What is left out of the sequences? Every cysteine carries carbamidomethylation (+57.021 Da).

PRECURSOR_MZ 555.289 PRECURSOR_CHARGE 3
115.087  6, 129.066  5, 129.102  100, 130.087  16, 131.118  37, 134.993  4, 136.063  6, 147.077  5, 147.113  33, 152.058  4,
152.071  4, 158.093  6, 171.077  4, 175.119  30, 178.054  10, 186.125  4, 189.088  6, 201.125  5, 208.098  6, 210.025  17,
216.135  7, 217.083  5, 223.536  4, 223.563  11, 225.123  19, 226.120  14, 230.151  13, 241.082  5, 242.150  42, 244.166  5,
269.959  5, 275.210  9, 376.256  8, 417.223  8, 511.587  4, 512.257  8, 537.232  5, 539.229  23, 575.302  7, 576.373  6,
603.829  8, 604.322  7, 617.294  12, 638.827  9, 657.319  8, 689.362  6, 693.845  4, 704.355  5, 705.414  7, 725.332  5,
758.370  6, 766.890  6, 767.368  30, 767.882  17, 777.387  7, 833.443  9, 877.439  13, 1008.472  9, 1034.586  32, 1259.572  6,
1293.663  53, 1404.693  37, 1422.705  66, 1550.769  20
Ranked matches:
#1 LQESGDGSGKESITKK, probability 99%
Modified residues: none | Share of listed intensity explained: 58% | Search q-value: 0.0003 | Protein's organism: Saccharomyces cerevisiae | Neutral mass: 1662.845 Da
Peak annotations:
ion	m/z
y1-H2O	129.10
y1-NH3	130.09
y1	147.11
int GK	186.13
int ES-CO	189.09
int SI	201.13
int ES	217.08
b2-NH3	225.12
int TK	230.15
b2	242.15
y2	275.21
y3	376.26
y5	576.37
y13-NH3^2	638.83
y6	705.41
y15-H2O^2	766.89
y15-NH3^2	767.37
y10	1034.59
y13	1293.66
y14-H2O	1404.69
y14	1422.71
y15	1550.77

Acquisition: Species in the dataset: Chlamydomonas reinhardtii and Saccharomyces cerevisiae. Recorded for this sample: material: cell lysate; medium: full medium with 2% glucose; extract: GFP-Trap co-immunoprecipitation, on-bead tryptic digest. The proteins had been digested by trypsin. These spectra were measured on Q Exactive HF. Where isotope peaks gave a fragment's charge, it was converted to its singly charged m/z.